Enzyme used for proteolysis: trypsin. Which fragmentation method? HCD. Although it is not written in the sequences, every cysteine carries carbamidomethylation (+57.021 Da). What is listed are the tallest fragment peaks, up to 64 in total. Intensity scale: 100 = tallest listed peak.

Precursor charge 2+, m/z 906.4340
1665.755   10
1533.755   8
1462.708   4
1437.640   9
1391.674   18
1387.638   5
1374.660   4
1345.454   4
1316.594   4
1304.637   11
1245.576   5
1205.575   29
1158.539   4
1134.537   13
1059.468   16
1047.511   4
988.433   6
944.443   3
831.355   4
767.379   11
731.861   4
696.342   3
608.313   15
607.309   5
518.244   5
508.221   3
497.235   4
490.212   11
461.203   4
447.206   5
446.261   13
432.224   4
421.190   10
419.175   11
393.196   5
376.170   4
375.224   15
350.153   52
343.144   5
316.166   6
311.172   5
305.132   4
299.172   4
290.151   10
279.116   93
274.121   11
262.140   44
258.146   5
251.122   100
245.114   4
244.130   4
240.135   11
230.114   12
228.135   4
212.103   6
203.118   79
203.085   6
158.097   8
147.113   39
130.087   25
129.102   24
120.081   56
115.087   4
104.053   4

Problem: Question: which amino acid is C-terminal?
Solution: K (lysine).

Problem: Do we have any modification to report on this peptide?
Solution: No, none.

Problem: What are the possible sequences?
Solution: FMAASVASSNRDEALDK, 99%

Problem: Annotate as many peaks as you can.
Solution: y_1 147.113, y_2 262.140, y_3 375.224, y_4 446.261, y_9 1047.511, y_10 1134.537, y_11 1205.575, y_12 1304.637, y_13 1391.674, y_13^2 696.342, y_14 1462.708, y_14^2 731.861, y_15 1533.755, y_15^2 767.379, b_2 279.116, b_3 350.153, b_4 421.190, b_5 508.221, b_14 1437.640, b_16 1665.755, y_1-18 129.102, y_1-17 130.087, y_2-18 244.130, y_2-17 245.114, y_13-17 1374.660, b_5-18 490.212, a_2 251.122, a_4 393.196, int MA 203.085, int AAS-18 212.103, int AAS 230.114, int ASV-18 240.135, int ASV 258.146, int MAA 274.121, imm(M) 104.053, imm(F) 120.081

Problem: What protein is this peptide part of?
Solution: Phospholipid-transporting ATPase IC (Atp8b1, Q148W0), residues 673 to 689.

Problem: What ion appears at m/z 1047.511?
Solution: That's y_9 at m/z 1047.511, in other words the last 9 residues (SNRDEALDK), charge 1+.

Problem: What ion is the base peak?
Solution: The identity of the m/z 251.122 peak is a_2: the first 2 residues (FM), charge 1+, minus CO.

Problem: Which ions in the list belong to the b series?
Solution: b2, b3, b4, b5, b14 and b16.